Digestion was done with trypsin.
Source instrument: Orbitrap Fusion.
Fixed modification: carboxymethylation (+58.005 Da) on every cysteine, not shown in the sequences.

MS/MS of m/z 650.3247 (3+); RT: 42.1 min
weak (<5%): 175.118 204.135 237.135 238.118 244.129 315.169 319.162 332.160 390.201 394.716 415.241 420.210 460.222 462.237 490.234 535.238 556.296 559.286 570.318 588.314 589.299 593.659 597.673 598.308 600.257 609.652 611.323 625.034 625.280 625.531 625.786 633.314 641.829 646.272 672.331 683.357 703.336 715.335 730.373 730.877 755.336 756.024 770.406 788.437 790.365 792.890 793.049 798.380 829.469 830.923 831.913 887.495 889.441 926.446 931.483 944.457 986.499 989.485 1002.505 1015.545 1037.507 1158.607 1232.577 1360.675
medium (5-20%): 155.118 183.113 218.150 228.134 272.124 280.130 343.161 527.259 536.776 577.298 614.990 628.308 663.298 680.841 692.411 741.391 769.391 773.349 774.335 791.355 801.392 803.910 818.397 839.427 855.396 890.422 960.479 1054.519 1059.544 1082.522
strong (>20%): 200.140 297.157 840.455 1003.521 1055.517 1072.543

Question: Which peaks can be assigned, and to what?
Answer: 204.14 y2, 319.16 y3, 420.21 y4, 535.24 y5, 663.30 y6, 791.36 y7, 890.42 y8, 989.49 y9, 1232.58 y11, 1360.68 y12, 680.84 y12^2+, 730.37 y13^2+, 803.91 y14^2+, 839.43 y15^2+, 272.12 b3, 343.16 b4, 490.23 b5, 589.30 b6, 960.48 b9, 1059.54 b10, 1158.61 b11, 646.27 y6-NH3, 773.35 y7-H2O, 774.34 y7-NH3, 672.33 y12-NH3^2+, 244.13 a3, 315.17 a4, 462.24 a5, 730.88 y13^2+ isotope

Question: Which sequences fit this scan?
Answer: GDVAFVKDQVVQQN[Deamidated]TDGK (confidence 99%)

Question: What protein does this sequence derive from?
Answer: Serotransferrin (TF, P09571), residues 537 to 554; it is shared, with other genes numbering 30.

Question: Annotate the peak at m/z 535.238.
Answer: At m/z 535.238: y5, corresponding to the last 5 residues (NTDGK), charge 1+.

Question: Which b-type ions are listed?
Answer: b3, b4, b5, b6, b9, b10 and b11.

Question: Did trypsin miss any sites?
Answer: 1, located after K7.